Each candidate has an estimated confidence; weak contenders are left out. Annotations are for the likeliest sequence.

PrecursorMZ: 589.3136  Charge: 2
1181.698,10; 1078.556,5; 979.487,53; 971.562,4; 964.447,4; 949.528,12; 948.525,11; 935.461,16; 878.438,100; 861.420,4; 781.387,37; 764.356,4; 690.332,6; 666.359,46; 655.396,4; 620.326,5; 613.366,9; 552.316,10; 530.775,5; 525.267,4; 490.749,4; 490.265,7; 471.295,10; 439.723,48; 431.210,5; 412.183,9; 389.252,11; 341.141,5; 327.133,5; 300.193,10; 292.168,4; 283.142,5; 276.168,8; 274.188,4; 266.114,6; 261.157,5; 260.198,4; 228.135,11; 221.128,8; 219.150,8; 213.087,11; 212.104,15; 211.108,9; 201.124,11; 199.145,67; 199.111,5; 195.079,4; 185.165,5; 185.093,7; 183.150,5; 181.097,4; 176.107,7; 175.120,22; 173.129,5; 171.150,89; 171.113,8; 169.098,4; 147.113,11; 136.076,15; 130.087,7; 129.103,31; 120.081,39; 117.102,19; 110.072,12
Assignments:
175.120  y1 +R
276.168  y2 +T
389.252  y3 +I
552.316  y4 +Y
666.359  y5 +N
781.387  y6 +D
878.438  y7 +P
439.723  y7^2
979.487  y8 +T
1078.556  y9 +V
199.145  b2 +VV
300.193  b3 +T
764.356  y6-NH3
861.420  y7-NH3
431.210  y7-NH3^2
530.775  y9-H2O^2
171.150  a2
173.129  int(VT-CO)
185.093  int(PD-CO)
201.124  int(VT)
213.087  int(PD)
327.133  int(PDN)
136.076  imm(Y)
Peptide candidates:
* VVTPDNYITR (prob. 99%)
Formula: C52H84N14O17; Monoisotopic mass: 1176.6139 Da; Precursor error: -1.1 ppm; Intensity explained: 62%; Backbone bonds with an ion: 9 of 9; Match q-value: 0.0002; Order taken from the database: none

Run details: Taxon: Triticum aestivum. The sample: material: protoplasts; genotype: transient expression of TaSGT1-GFP; treatment: bait TaSGT1-GFP; time: 16 h after transfection; extract: immunoprecipitation eluate. Digestion protease: trypsin. Fragmentation | HCD.